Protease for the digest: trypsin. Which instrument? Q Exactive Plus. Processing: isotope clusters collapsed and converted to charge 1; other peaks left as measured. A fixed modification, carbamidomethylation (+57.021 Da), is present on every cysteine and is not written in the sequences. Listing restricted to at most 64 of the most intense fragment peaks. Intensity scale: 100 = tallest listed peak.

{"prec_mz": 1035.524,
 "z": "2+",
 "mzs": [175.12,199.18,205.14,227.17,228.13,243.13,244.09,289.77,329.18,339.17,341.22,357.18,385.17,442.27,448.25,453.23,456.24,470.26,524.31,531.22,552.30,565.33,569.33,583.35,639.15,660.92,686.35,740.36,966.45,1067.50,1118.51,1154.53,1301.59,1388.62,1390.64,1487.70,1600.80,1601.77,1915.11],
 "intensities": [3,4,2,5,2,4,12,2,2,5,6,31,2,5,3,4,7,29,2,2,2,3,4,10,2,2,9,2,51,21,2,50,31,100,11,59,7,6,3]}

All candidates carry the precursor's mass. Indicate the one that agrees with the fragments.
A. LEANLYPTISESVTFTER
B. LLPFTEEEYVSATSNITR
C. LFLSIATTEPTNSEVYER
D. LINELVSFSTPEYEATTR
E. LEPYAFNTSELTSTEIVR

LINELVSFSTPEYEATTR, labeled D. The matched b and y ions number 2 for A, 2 for B, 1 for C, 14 for D and 2 for E.

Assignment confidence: 0.99
What each peak is: 175.12 = y1 | 199.18 = a2 | 227.17 = b2 | 228.13 = internal IN | 243.13 = internal EL | 244.09 = internal NE | 339.17 = internal INE-H2O | 341.22 = b3 | 357.18 = internal INE | 442.27 = a4 | 448.25 = y4 | 453.23 = b4-NH3 | 456.24 = internal NELV | 470.26 = b4 | 565.33 = b5-H2O | 583.35 = b5 | 740.36 = y6 | 966.45 = y8 | 1067.50 = y9 | 1154.53 = y10 | 1301.59 = y11 | 1388.62 = y12 | 1487.70 = y13 | 1600.80 = y14